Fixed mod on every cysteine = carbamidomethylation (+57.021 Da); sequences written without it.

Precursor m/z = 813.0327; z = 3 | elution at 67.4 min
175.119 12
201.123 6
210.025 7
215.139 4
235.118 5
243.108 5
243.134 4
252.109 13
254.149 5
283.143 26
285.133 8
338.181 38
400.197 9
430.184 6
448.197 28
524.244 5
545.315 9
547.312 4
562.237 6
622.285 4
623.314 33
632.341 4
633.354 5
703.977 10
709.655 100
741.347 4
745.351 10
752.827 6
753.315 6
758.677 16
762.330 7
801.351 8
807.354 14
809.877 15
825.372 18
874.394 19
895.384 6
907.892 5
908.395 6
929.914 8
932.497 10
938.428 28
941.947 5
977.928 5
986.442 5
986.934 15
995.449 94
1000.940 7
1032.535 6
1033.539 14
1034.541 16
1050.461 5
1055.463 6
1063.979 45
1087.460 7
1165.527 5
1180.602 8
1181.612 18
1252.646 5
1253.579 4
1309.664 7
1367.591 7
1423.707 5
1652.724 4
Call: YFHNQEEFVRFDSDVGEYR
Estimated probability: 99%
Chemical formula: C110H149N29O35
Calculated mass: 2436.0771 Da
Precursor error: -0.3 ppm
Explained intensity: 72%
Cleavages seen: 14 of 18
Order taken from the database: F8-V9, F11-D12, S13-D14, G16-E17
Peak identities: 175.119 (y1 +R) | 338.181 (y2 +Y) | 524.244 (y4 +GE) | 623.314 (y5 +V) | 825.372 (y7 +SD) | 1087.460 (y9 +FD) | 622.285 (y10 2+ +R) | 745.351 (y12 2+ +FV) | 809.877 (y13 2+ +E) | 874.394 (y14 2+ +E) | 938.428 (y15 2+ +Q) | 995.449 (y16 2+ +N) | 1063.979 (y17 2+ +H) | 709.655 (y17 3+) | 758.677 (y18 3+ +F) | 448.197 (b3 +YFH) | 562.237 (b4 +N) | 907.892 (b14 2+) | 1050.461 (b17 2+ +VGE) | 929.914 (y15-NH3 2+) | 986.442 (y16-H2O 2+) | 986.934 (y16-NH3 2+) | 1055.463 (y17-NH3 2+) | 430.184 (b3-H2O) | 283.143 (a2) | 807.354 (prec-NH3 3+) | 243.108 (int(NQ)) | 252.109 (int(HN)) | 285.133 (int(FH)) | 908.395 (b14 2+ M+1)

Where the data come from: The sample was prepared from Homo sapiens. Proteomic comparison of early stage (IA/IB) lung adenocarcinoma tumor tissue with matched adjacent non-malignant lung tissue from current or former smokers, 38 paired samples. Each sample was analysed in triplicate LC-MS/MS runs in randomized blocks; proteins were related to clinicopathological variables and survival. Conditions of this sample: material: lung tissue; clinical group: lung adenocarcinoma tumor; method: nanoLC-MS/MS, Q Exactive Plus, data-dependent, label-free. Fragmentation method: HCD.